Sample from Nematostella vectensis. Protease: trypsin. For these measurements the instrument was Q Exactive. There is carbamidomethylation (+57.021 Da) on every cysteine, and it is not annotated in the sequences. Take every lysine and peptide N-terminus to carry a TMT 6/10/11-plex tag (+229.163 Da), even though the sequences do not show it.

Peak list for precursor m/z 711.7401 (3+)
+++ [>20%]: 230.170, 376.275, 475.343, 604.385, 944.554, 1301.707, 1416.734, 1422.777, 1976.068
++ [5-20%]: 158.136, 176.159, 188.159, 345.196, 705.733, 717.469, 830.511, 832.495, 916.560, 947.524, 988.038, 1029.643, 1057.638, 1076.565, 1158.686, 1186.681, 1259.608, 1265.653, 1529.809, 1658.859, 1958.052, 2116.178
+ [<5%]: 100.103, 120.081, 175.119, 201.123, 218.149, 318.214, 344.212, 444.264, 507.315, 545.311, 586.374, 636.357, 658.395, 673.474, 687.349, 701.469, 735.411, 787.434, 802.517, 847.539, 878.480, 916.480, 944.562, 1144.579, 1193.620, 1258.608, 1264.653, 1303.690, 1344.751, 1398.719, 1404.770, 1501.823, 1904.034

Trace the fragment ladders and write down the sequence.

In neutral form, the 3+ precursor at m/z 711.7401 has a mass of 2132.198 Da.

y ladder (C-terminus first), start = water + proton (19.018):
y1 376.275: +357.257 = K(+229.16)
y2 475.343: +99.068 = V
y3 604.385: +129.042 = E
y4 717.469: +113.084 = L/I
y5 832.495: +115.026 = D
y6 947.524: +115.029 = D
y7 1076.565: +129.041 = E
y9 1303.690: +227.125 = possibly A + R, or L/I + N, or Q + V
Going from the last y ion to the whole peptide (MH+): 829.52 = unidentified residues

b series, reading in from the N-terminus, initial value a proton (1.007):
b1 344.212: +343.205 = N with the terminal +229.16
b2 701.469: +357.257 = K(+229.16)
b3 830.511: +129.042 = E
b4 944.554: +114.043 = N
b5 1057.638: +113.084 = L/I
b6 1186.681: +129.043 = E
b7 1301.707: +115.026 = D
b8 1416.734: +115.027 = D
b9 1529.809: +113.075 = L/I
b10 1658.859: +129.050 = E
Delta mass, final b ion to full peptide (MH+ minus water): 456.34 = possibly K(+229.16) + V

The match is the peptide NKENLEDDIEVK. Its calculated mass is 2132.193 Da. The ladders do not distinguish L from I.

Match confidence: 99%
Peak identities: 230.170 is whole tag; 344.212 is b1; 376.275 is y1; 475.343 is y2; 586.374 is y3-H2O; 604.385 is y3; 673.474 is a2; 701.469 is b2; 705.733 is precursor-H2O+++; 717.469 is y4; 802.517 is a3; 830.511 is b3; 832.495 is y5; 916.560 is a4; 944.554 is b4; 947.524 is y6; 1029.643 is a5; 1057.638 is b5; 1076.565 is y7; 1158.686 is a6; 1186.681 is b6; 1301.707 is b7; 1303.690 is y9; 1398.719 is b8-H2O; 1416.734 is b8; 1501.823 is a9; 1529.809 is b9; 1658.859 is b10